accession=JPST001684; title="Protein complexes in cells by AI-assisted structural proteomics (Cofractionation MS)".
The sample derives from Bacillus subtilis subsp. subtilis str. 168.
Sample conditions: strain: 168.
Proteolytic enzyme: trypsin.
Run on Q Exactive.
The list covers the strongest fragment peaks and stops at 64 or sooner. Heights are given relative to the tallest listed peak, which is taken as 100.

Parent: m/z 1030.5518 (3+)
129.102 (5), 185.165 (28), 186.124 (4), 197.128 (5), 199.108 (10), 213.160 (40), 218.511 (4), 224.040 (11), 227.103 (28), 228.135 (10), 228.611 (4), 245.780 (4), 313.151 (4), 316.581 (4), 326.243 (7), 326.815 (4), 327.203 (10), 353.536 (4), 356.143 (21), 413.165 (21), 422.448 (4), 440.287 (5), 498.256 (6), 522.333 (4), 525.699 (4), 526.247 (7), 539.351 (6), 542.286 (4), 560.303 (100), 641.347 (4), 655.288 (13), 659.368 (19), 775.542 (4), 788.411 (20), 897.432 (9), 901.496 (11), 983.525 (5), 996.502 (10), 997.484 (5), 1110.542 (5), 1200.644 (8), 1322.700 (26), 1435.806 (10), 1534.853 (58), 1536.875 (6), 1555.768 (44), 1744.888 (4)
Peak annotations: y5 = 560.303, y6 = 659.368, y7 = 788.411, y8 = 901.496, y11 = 1200.644, y14 = 1555.768, b2 = 213.160, b3 = 326.243, b4 = 440.287, b5 = 539.351, b9 = 983.525, b12 = 1322.700, b13 = 1435.806, b14 = 1534.853, y1-H2O = 129.102, y5-H2O = 542.286, b5-NH3 = 522.333, a2 = 185.165, int(PV) = 197.128, int(PE-CO) = 199.108, int(PE) = 227.103, int(LN) = 228.135, int(PSQ) = 313.151, int(VLN) = 327.203, int(PEE) = 356.143, int(PEEG) = 413.165, int(PEEGI) = 526.247, int(PEEGIE) = 655.288
First choice: LVLNVGYSHPVE[Methyl]IVPEEGIEIEVPSQTK (prob. 0.40)
Measured neutral mass: 3088.634 Da